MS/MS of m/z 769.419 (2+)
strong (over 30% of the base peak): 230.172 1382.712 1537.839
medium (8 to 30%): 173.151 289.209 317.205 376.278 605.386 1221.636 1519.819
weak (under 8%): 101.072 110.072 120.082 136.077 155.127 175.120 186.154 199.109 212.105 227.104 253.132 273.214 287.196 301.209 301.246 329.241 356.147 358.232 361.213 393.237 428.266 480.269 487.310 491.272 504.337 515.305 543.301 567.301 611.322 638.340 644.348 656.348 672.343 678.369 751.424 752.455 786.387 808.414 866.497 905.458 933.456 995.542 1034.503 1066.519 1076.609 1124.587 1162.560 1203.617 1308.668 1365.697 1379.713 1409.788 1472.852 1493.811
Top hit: [TMT6plex]-SPEENFTQK[TMT6plex], probability 99%
Modified residues: a TMT 6/10/11-plex tag on the N-terminus and a TMT 6/10/11-plex tag on K9
Elemental formula: C62[13C]8H110N14[15N]2O22
Cleavages seen: 8 of 8
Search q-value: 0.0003
Protein's organism: Cupriavidus necator
Peak assignments:
1537.839,precursor
230.172,cleaved tag
317.205,b1
1221.636,y8
376.278,y1
289.209,a1
605.386,y3
504.337,y2
866.497,y5
543.301,b3
786.387,b5
672.343,b4
933.456,b6
995.542,y6
752.455,y4
1162.560,b8
611.322,y8^2+
101.072,imm. Q
356.147,int(PEE)
120.082,imm. F
644.348,a4
1034.503,b7
515.305,a3
1203.617,y8-18
905.458,a6
487.310,y2-17
1124.587,y7

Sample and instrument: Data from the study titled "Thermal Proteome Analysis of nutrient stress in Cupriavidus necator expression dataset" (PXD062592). Sample species: Cupriavidus necator H16. Sample details: strain: H16; material: cells. The peptides come from proteins digested with trypsin. Tandem mass spectra were obtained on Q Exactive. Fragment peaks have been charge-reduced to 1+ wherever their charge could be determined.